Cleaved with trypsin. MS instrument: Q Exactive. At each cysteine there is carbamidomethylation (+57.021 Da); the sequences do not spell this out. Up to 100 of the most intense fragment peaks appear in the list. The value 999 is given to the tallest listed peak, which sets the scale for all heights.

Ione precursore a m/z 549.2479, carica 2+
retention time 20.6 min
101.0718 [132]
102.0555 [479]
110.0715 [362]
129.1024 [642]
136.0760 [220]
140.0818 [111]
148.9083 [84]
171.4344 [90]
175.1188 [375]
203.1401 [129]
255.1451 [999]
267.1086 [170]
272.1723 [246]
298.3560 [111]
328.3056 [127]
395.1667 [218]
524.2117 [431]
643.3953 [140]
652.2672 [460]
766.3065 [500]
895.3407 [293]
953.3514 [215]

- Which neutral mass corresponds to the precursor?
  (m/z − 1.00728) × 2 = 1096.481 Da.

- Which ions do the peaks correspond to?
  y2 (203.1401) | b4 (395.1667) | b5 (524.2117) | b6 (652.2672) | b7 (766.3065) | b8 (895.3407) | a2 (101.0718) | E immonium (102.0555) | H immonium (110.0715)

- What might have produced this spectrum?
  1) GAEHEQNELA - 0.99

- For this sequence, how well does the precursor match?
  That is an error of +2.5 ppm, since the calculated m/z is 549.2465.

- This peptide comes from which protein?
  Diadenylate cyclase (dacA, A0A0B7GTL5, Treponema phagedenis), residues 264 to 273.

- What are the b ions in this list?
  b4, b5, b6, b7 and b8.

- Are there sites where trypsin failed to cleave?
  There are none.